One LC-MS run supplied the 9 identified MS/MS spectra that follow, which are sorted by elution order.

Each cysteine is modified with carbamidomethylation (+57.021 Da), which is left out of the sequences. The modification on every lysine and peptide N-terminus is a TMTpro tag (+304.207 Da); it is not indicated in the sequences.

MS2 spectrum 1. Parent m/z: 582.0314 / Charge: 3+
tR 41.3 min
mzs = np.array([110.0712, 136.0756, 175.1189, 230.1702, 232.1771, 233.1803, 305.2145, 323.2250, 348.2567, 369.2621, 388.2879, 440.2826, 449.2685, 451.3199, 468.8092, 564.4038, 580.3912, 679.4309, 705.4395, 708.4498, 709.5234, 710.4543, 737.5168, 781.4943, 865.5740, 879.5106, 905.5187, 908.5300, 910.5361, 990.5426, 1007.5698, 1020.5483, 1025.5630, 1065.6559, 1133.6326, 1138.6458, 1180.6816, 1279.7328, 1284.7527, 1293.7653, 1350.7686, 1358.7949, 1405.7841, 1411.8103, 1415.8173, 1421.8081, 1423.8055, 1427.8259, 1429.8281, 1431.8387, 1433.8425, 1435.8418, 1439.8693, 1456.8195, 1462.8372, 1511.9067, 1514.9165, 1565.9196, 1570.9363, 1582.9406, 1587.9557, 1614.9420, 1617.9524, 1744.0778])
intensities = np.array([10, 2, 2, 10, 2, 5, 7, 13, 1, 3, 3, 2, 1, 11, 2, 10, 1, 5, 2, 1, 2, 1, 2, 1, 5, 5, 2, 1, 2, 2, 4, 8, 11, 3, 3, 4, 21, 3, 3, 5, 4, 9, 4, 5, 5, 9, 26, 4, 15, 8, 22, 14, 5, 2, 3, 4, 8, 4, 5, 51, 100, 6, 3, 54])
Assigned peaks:
- tag ion, 305.2145
- b1 2+, 369.2621
- y1, 451.3199
- b3 2+, 468.8092
- y2, 564.4038
- y3, 679.4309
- a1, 709.5234
- b1, 737.5168
- b2, 865.5740
- y5, 879.5106
- y6-NH3, 990.5426
- y6, 1007.5698
- b4, 1065.6559
- b5, 1180.6816
- b6, 1293.7653
- prec, 1744.0778
Peptide: KQAEDIK
Posterior probability: 90%

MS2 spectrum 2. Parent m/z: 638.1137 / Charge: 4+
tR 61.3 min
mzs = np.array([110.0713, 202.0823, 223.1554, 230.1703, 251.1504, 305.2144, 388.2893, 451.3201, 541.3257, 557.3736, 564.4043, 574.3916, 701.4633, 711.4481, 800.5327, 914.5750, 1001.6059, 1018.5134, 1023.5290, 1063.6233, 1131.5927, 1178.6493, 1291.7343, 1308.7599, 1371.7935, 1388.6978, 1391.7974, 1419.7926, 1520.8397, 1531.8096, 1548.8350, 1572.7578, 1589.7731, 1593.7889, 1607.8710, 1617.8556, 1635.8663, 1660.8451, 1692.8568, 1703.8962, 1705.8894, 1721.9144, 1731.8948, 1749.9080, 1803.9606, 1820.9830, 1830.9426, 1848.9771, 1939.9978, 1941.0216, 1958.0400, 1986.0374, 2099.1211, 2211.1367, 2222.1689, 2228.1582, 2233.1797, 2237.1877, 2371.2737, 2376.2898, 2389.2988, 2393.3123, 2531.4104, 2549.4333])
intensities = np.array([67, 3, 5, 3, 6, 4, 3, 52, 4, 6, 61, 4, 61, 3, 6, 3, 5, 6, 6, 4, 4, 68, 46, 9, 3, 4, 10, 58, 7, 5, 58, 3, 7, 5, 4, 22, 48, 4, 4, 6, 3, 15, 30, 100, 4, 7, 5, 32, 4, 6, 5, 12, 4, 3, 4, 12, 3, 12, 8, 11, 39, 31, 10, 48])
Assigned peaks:
- imm H, 110.0713
- internal SN, 202.0823
- internal HL-CO, 223.1554
- internal HL, 251.1504
- tag ion, 305.2144
- y1, 451.3201
- b2-NH3, 557.3736
- y2, 564.4043
- y3, 701.4633
- y4, 800.5327
- y5, 914.5750
- y6, 1001.6059
- b6, 1063.6233
- b7, 1178.6493
- b8, 1291.7343
- y9, 1371.7935
- a9, 1391.7974
- b9, 1419.7926
- a10, 1520.8397
- b10-NH3, 1531.8096
- b10, 1548.8350
- a11, 1607.8710
- b11-H2O, 1617.8556
- b11, 1635.8663
- a12, 1721.9144
- b12-H2O, 1731.8948
- b12, 1749.9080
- a13, 1820.9830
- b13, 1848.9771
- y14-H2O, 1958.0400
- b14, 1986.0374
- b15, 2099.1211
- prec, 2549.4333
Peptide: LRPQTYDLQESNVHLK
Posterior probability: 99%

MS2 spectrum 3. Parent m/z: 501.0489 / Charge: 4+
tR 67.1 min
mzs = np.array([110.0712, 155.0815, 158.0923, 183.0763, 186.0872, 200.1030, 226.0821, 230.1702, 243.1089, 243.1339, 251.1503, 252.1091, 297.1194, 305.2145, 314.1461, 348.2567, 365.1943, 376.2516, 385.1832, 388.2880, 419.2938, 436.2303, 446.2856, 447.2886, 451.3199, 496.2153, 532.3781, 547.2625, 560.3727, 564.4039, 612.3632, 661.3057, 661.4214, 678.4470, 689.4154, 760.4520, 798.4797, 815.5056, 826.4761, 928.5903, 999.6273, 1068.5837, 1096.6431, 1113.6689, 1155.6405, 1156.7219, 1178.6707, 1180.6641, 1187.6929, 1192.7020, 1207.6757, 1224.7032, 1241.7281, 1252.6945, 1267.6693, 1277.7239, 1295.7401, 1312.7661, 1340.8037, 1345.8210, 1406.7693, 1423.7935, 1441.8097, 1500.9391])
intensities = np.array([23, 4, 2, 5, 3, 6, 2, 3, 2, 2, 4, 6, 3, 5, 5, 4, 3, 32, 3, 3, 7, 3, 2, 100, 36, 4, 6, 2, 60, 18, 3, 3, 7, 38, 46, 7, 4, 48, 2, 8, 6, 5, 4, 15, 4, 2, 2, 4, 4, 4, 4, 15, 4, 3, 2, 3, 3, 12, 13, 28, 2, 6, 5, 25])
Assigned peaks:
- imm H, 110.0712
- internal NA-CO, 158.0923
- internal NA, 186.0872
- internal AQ, 200.1030
- internal QN, 243.1089
- internal LE, 243.1339
- internal LH, 251.1503
- internal HN, 252.1091
- tag ion, 305.2145
- internal AQN, 314.1461
- a1, 348.2567
- internal LHN, 365.1943
- b1, 376.2516
- internal AQNA, 385.1832
- a2, 419.2938
- internal NALH, 436.2303
- b2, 447.2886
- y1, 451.3199
- a3, 532.3781
- b3, 560.3727
- y2, 564.4039
- y3-NH3, 661.4214
- y3, 678.4470
- b4, 689.4154
- b5, 760.4520
- y4-NH3, 798.4797
- y4, 815.5056
- y5, 928.5903
- y6, 999.6273
- y7-NH3, 1096.6431
- y7, 1113.6689
- y8-NH3, 1224.7032
- y8, 1241.7281
- y9-NH3, 1295.7401
- y9, 1312.7661
- y10-H2O, 1423.7935
- y10, 1441.8097
Peptide: AALEAQNALHNIK
Posterior probability: 99%

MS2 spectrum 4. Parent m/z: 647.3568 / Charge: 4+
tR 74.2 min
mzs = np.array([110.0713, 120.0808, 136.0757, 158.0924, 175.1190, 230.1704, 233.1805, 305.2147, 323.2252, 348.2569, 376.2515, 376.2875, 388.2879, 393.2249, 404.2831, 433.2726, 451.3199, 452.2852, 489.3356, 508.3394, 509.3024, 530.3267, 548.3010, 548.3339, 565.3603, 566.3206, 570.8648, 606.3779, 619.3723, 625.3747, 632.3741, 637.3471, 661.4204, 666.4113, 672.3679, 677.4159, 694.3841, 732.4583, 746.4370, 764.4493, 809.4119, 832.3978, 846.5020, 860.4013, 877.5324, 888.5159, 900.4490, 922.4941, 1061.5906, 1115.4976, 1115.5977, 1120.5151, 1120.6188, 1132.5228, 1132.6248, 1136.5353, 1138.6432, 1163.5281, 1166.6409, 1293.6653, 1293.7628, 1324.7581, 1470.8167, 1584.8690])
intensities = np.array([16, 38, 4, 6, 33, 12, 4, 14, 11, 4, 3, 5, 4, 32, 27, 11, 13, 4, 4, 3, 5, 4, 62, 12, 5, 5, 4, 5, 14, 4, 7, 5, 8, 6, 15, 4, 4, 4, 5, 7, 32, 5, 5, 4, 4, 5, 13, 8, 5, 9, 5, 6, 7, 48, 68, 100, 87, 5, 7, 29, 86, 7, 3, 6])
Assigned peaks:
- imm F, 120.0808
- tag ion, 305.2147
- y1, 451.3199
- b1, 452.2852
- b2, 509.3024
- b3, 566.3206
- y4 2+, 570.8648
- b4, 694.3841
- b5, 809.4119
- b6, 922.4941
Peptide: FGGQDIFM[Oxidation]TEEQKK
Posterior probability: 90%
Probable co-eluting peptide: TTVASLLER (2+), giving y1 175.1190, y4 530.3267, b3 606.3779, b4 677.4159, b5 764.4493, b6 877.5324, y8 888.5159

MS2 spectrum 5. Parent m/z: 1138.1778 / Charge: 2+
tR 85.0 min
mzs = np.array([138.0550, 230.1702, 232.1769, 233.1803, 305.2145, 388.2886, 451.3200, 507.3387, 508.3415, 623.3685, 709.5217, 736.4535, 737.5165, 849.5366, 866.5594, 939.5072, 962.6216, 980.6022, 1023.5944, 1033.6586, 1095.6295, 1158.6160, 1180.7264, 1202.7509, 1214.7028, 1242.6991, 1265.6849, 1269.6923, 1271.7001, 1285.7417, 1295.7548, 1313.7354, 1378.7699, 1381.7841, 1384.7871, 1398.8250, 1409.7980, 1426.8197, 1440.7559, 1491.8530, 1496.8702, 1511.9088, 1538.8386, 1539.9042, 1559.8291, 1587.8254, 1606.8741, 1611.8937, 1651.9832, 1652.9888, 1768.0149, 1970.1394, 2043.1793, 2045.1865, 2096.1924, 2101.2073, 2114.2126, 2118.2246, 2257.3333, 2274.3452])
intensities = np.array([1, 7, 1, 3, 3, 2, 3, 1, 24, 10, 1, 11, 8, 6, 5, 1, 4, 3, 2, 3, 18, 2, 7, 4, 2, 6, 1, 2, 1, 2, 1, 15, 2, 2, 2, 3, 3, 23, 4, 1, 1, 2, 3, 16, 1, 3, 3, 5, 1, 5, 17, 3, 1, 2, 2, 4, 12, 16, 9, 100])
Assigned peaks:
- tag ion, 305.2145
- y1, 451.3200
- y2, 508.3415
- y3, 623.3685
- a1, 709.5217
- y4, 736.4535
- b1, 737.5165
- y5, 849.5366
- b2, 866.5594
- y6, 962.6216
- b3, 980.6022
- y7, 1033.6586
- b4, 1095.6295
- y8, 1180.7264
- a5, 1214.7028
- b5, 1242.6991
- a6, 1285.7417
- y9, 1295.7548
- b6, 1313.7354
- a7, 1398.8250
- y10, 1409.7980
- b7, 1426.8197
- a8, 1511.9088
- y11, 1538.8386
- b8, 1539.9042
- b9, 1652.9888
- b10, 1768.0149
Peptide: KENDFALIIDGK
Posterior probability: 99%

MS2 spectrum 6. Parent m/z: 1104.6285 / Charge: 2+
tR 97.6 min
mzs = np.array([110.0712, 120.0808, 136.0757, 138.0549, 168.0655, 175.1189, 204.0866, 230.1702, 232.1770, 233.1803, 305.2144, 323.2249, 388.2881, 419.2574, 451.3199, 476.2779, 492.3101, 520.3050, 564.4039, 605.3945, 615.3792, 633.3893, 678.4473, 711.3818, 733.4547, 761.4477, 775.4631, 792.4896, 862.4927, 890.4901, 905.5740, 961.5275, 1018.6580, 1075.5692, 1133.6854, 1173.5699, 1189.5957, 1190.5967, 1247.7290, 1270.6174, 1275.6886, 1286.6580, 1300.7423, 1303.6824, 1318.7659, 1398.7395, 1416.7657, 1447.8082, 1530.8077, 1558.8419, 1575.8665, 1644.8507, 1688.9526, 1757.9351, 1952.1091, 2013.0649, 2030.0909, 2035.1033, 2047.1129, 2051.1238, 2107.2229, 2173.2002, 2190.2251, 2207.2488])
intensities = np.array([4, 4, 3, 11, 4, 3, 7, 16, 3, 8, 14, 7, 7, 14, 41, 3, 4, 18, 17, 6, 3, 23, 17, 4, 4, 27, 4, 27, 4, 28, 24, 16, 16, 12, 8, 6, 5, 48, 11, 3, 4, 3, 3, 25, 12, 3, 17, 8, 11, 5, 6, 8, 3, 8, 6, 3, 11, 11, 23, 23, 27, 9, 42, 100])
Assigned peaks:
- tag ion, 305.2144
- b1, 419.2574
- y1, 451.3199
- a2, 492.3101
- b2, 520.3050
- y2, 564.4039
- a3, 605.3945
- b3-H2O, 615.3792
- b3, 633.3893
- y3, 678.4473
- a4, 733.4547
- b4, 761.4477
- y4-NH3, 775.4631
- y4, 792.4896
- a5, 862.4927
- b5, 890.4901
- y5, 905.5740
- b6, 961.5275
- y6, 1018.6580
- b7, 1075.5692
- y7, 1133.6854
- b8-NH3, 1173.5699
- b8, 1190.5967
- y8, 1247.7290
- a9, 1275.6886
- b9-NH3, 1286.6580
- b9, 1303.6824
- y9, 1318.7659
- b10, 1416.7657
- y10, 1447.8082
- b11, 1530.8077
- y11-NH3, 1558.8419
- y11, 1575.8665
- b12, 1644.8507
- y12, 1688.9526
- b13, 1757.9351
Peptide: NTLQEANDILNNLK
Posterior probability: 99%

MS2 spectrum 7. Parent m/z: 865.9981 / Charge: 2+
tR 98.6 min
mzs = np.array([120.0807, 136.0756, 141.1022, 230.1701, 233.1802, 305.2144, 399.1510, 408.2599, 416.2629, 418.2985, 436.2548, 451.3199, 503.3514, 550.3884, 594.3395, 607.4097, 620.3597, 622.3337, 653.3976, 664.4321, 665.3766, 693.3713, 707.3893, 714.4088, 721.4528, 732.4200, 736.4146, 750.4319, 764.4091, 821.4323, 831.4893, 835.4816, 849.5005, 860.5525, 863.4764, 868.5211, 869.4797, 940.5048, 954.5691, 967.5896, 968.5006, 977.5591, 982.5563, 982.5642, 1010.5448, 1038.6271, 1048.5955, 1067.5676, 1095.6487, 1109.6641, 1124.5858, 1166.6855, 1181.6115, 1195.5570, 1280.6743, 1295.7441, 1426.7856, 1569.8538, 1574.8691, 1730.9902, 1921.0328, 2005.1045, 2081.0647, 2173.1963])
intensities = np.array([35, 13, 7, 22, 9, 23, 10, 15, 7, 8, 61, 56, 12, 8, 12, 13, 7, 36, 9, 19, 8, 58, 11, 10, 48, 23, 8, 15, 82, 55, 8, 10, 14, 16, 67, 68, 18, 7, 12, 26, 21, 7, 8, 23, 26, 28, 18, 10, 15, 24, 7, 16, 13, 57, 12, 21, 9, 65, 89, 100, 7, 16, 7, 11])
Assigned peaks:
- imm F, 120.0807
- tag ion, 305.2144
- a1, 408.2599
- b1, 436.2548
- y1, 451.3199
- y2, 550.3884
- a2, 594.3395
- y3, 607.4097
- b2, 622.3337
- y4, 664.4321
- a3, 665.3766
- b3, 693.3713
- y5, 721.4528
- a4, 736.4146
- b4, 764.4091
- a5, 835.4816
- b5, 863.4764
- y6, 868.5211
- y7, 967.5896
- a6, 982.5563
- b6, 1010.5448
- y8, 1038.6271
- b7, 1067.5676
- y9, 1109.6641
- b8, 1124.5858
- b9, 1181.6115
- b10, 1280.6743
- y10, 1295.7441
- prec, 1730.9902
Peptide: MWAAVFGGGVK
Posterior probability: 99%

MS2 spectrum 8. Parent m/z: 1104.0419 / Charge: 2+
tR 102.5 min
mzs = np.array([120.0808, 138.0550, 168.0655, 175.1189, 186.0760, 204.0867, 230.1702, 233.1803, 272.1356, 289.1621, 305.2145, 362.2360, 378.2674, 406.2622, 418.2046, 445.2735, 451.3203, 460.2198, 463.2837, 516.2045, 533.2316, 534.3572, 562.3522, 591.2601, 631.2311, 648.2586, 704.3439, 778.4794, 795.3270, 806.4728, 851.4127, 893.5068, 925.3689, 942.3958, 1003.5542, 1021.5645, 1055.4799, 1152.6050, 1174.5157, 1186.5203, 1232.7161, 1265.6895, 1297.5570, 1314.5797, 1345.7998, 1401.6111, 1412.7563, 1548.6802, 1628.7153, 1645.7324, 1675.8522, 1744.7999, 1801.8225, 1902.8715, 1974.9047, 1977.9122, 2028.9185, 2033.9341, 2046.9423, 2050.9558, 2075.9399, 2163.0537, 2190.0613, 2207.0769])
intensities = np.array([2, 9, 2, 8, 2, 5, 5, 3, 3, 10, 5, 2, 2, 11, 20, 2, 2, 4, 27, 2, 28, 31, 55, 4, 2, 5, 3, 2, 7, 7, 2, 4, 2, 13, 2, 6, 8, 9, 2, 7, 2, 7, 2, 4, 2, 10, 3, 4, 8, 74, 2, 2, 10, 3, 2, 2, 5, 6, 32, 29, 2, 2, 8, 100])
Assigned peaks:
- imm F, 120.0808
- y1, 175.1189
- y2-NH3, 272.1356
- y2, 289.1621
- tag ion, 305.2145
- a1, 378.2674
- b1, 406.2622
- y3, 418.2046
- b2-H2O, 445.2735
- internal PFSQ, 460.2198
- b2, 463.2837
- y4-NH3, 516.2045
- y4, 533.2316
- a3, 534.3572
- b3, 562.3522
- internal PFSQM, 591.2601
- y5-NH3, 631.2311
- y5, 648.2586
- internal PFSQMI, 704.3439
- a5, 778.4794
- y6, 795.3270
- b5, 806.4728
- b6, 893.5068
- y7-NH3, 925.3689
- y7, 942.3958
- b7-H2O, 1003.5542
- b7, 1021.5645
- y8, 1055.4799
- b8, 1152.6050
- y9, 1186.5203
- b9, 1265.6895
- y10-NH3, 1297.5570
- y10, 1314.5797
- y11, 1401.6111
- b10, 1412.7563
- y12, 1548.6802
- y13-NH3, 1628.7153
- y13, 1645.7324
- y14, 1744.7999
- y15, 1801.8225
- prec, 2207.0769
Peptide: TGVPFSQMIFFDDENR
Posterior probability: 99%

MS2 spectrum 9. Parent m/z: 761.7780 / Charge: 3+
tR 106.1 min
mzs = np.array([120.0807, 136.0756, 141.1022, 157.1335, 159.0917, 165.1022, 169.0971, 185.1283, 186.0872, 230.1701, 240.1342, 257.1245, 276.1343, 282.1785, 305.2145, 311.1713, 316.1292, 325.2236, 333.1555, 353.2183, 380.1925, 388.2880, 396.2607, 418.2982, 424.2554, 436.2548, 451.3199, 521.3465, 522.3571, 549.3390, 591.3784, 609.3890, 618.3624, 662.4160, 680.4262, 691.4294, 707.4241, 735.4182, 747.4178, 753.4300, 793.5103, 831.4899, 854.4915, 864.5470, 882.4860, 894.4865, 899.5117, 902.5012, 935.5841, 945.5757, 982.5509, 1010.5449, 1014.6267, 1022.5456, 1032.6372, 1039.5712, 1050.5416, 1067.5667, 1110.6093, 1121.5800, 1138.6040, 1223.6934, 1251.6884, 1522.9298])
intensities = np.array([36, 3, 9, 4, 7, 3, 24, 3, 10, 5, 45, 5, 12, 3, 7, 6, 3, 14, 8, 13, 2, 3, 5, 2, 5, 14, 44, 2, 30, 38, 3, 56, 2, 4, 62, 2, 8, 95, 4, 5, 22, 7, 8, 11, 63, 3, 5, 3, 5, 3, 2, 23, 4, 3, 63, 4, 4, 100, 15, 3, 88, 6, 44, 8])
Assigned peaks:
- imm F, 120.0807
- internal PA-CO, 141.1022
- internal AI-CO, 157.1335
- imm W, 159.0917
- internal PA, 169.0971
- internal AI, 185.1283
- internal QG, 186.0872
- internal PAA, 240.1342
- internal QGA, 257.1245
- internal FQ, 276.1343
- tag ion, 305.2145
- internal FQG, 333.1555
- internal AIPA, 353.2183
- internal PAAIA, 424.2554
- b1, 436.2548
- y1, 451.3199
- a2, 521.3465
- y2, 522.3571
- b2, 549.3390
- y3-H2O, 591.3784
- y3, 609.3890
- y4-H2O, 662.4160
- y4, 680.4262
- a3, 707.4241
- b3, 735.4182
- y5, 793.5103
- a4, 854.4915
- y6, 864.5470
- b4, 882.4860
- y7, 935.5841
- a5, 982.5509
- b5, 1010.5449
- y8-H2O, 1014.6267
- y8, 1032.6372
- a6, 1039.5712
- b6-NH3, 1050.5416
- b6, 1067.5667
- a7, 1110.6093
- b7-NH3, 1121.5800
- b7, 1138.6040
- a8, 1223.6934
- b8, 1251.6884
Peptide: MLWFQGAIPAAIASAK
Posterior probability: 99%

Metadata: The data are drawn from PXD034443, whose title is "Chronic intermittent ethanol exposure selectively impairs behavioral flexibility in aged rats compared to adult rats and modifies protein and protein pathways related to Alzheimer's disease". The origin of the sample is Rattus norvegicus. Conditions of this sample: material: hippocampus; time: young adult (8 weeks old at start); tmt mix: ethanol gavage and water gavage rats; fraction: 6. The peptides come from proteins digested with trypsin. Instrument: Q Exactive HF.